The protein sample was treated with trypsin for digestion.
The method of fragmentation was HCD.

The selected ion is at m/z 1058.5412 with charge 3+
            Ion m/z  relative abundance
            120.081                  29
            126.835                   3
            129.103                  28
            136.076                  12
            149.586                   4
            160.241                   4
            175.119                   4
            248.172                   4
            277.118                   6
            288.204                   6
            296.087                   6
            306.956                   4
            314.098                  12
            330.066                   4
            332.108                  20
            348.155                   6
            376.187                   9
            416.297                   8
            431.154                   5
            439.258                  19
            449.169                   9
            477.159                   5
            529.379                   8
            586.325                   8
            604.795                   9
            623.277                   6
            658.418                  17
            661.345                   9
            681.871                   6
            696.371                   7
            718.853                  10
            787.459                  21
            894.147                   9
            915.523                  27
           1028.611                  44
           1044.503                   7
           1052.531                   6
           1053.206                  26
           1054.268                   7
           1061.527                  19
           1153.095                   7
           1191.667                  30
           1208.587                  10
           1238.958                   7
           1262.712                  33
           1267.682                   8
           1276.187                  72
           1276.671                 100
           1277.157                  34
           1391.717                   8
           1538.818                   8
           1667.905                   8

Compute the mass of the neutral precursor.
That works out to 3172.602 Da: (m/z − 1.00728) × 3.

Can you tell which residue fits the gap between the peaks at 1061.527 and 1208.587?
The spacing comes out at 147.060. That corresponds to phenylalanine (F), residue mass 147.068.

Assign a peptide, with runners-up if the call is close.
EDSYKPIVEFIDAQFEAYLQEELKIR (prob. 0.99)

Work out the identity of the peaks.
ion	m/z
y1	175.119
y2	288.204
y3	416.297
y4	529.379
y5	658.418
y6	787.459
y7	915.523
y8	1028.611
y9	1191.667
y10	1262.712
y11 2+	696.371
y12	1538.818
y21 2+	1276.187
b3	332.108
b5	623.277
b9	1061.527
b10	1208.587
b10 2+	604.795
b11 2+	661.345
b12 2+	718.853
y21-NH3 2+	1267.682
b3-H2O	314.098
b4-H2O	477.159
b9-NH3	1044.503
precursor-H2O 3+	1052.531
int EF	277.118
int FEA	348.155
int VEF	376.187
int PIVE	439.258
int PIVEF	586.325
immonium F	120.081
immonium Y	136.076

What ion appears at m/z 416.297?
The peak at m/z 416.297 is assigned to y3, which represents the last 3 residues (KIR), charge 1+.

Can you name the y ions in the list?
y1, y2, y3, y4, y5, y6, y7, y8, y9, y10, y11, y12 and y21.